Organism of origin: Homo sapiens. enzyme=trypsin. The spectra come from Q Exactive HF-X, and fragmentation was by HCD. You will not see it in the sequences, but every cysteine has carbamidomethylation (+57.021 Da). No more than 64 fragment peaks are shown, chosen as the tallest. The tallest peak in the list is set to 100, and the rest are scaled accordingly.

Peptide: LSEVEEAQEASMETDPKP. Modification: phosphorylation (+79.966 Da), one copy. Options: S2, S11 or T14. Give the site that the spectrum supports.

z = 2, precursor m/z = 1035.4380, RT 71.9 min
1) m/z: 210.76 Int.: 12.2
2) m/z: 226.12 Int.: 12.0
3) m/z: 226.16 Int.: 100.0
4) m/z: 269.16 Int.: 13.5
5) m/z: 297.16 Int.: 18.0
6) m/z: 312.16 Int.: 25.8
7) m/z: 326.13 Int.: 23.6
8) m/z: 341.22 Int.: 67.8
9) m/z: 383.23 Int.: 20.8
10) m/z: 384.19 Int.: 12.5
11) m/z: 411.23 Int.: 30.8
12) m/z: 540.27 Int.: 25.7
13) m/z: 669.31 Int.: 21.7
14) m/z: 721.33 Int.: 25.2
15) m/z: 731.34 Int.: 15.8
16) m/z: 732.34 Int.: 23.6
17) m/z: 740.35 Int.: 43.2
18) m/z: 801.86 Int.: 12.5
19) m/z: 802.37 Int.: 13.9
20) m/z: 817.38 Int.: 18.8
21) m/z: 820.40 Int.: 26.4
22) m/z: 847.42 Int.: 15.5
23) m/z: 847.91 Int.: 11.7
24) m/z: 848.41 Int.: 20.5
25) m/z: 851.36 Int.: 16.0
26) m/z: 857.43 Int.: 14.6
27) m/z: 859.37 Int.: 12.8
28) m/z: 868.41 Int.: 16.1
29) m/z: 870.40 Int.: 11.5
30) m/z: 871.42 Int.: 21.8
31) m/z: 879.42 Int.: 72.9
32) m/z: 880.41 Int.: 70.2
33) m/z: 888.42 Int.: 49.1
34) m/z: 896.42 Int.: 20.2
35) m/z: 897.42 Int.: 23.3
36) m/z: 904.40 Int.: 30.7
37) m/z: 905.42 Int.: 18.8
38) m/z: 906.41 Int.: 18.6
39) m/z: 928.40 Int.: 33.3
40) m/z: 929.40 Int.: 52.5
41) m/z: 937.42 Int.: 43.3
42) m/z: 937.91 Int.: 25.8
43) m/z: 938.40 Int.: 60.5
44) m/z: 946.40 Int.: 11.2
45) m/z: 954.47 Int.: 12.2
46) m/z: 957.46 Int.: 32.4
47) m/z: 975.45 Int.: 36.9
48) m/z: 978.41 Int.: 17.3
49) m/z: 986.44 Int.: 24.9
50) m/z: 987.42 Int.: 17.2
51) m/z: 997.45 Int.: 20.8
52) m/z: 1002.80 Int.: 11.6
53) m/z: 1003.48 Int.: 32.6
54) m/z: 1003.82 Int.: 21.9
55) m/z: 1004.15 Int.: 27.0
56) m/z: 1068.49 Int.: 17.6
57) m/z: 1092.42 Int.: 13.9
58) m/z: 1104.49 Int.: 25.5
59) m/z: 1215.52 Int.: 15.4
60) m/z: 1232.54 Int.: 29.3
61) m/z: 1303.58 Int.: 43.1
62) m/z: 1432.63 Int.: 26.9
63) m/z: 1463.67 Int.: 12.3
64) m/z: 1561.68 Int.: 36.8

With the modification on S2 there is a fit to y9 at 975.45, y12 at 1303.58 and y14 at 1561.68; with it on S11 there is not. Evidence: y9 at 975.45, y12 at 1303.58 and y14 at 1561.68. Fits S2. Does not fit T14. Result: site S2, LS[Phospho]EVEEAQEASMETDPKP.

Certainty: 0.99
Ions assigned: 341.22 (y3), 817.38 (y7), 904.40 (y8), 975.45 (y9), 1104.49 (y10), 1232.54 (y11), 1303.58 (y12), 1432.63 (y13), 1561.68 (y14), 226.16 (y2-H2O), 1215.52 (y11-NH3), 312.16 (b3-H3PO4), 411.23 (b4-H3PO4), 540.27 (b5-H3PO4), 669.31 (b6-H3PO4), 740.35 (b7-H3PO4), 868.41 (b8-H3PO4), 997.45 (b9-H3PO4), 1068.49 (b10-H3PO4), 986.44 (precursor-H3PO4++)